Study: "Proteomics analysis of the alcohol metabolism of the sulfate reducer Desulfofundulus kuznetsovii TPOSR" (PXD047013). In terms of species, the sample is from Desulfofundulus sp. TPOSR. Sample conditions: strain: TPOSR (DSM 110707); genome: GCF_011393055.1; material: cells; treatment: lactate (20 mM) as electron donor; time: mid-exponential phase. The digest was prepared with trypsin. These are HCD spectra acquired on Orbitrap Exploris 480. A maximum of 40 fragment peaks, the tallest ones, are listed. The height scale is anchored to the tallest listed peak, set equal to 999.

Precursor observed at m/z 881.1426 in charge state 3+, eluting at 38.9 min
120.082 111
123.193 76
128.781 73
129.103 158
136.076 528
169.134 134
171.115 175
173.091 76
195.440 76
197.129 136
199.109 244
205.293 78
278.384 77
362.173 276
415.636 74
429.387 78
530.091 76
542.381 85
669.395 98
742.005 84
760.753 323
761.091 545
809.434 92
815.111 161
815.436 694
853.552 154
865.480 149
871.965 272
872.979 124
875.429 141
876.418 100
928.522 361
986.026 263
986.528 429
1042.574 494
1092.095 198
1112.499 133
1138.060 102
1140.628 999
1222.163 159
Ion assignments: 815.436 y14++, 871.965 y15++ +L, 928.522 y16++ +L, 986.026 y17++ +D, 1042.574 y18++ +I, 1092.095 y19++ +V, 1140.628 y20++ +P, 760.753 y20+++, 1222.163 y21++ +Y, 815.111 y21+++, 199.109 b2 +TP, 362.173 b3 +Y, 171.115 a2, 169.134 int(PV-CO), 197.129 int(PV), 136.076 immonium Y, 761.091 y20+++ isotope, 986.528 y17++ isotope
Peptide call: TPYPVIDLLPEQKELDRLGGTMR, good, 90%
Modifications: none
Theoretical neutral mass: 2640.3945 Da
Mass error: +4.3 ppm
Share of listed intensity explained: 74%
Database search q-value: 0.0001
Measured neutral mass: 2640.406 Da